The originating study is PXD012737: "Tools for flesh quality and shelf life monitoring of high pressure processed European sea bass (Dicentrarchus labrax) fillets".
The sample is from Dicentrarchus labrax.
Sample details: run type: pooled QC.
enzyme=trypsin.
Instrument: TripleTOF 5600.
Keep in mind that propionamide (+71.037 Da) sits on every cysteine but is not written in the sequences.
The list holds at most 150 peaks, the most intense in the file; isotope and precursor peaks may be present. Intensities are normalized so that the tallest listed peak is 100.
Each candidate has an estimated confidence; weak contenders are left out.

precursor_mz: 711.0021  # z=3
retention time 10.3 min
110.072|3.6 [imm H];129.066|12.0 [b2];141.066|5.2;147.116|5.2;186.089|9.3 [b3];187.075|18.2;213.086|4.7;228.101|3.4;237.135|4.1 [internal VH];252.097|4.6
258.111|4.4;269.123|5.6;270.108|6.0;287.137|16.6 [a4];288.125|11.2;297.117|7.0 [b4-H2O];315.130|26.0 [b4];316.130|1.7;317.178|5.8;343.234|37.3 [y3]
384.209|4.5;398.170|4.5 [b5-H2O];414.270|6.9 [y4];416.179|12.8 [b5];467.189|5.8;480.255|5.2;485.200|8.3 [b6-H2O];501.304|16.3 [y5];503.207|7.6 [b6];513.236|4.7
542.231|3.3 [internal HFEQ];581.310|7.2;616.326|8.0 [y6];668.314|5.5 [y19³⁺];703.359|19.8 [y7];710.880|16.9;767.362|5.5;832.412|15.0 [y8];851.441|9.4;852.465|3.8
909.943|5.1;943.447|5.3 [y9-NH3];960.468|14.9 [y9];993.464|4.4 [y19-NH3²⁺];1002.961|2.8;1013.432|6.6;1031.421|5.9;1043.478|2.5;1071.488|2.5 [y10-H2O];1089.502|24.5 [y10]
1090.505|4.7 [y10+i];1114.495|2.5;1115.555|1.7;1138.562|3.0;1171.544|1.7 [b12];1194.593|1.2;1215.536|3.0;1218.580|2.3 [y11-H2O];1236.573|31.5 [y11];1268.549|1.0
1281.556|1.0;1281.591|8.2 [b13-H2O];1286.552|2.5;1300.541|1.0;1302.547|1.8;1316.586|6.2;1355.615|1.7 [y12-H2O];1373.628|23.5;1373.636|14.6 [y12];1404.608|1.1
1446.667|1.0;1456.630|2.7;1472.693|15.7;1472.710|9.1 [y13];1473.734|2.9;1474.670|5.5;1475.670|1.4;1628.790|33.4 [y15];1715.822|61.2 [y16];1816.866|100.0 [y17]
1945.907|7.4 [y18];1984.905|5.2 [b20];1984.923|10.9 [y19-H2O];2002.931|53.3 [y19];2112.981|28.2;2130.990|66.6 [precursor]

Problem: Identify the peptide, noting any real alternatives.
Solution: GAGETSGVVHFEQESDSAPVK [confident]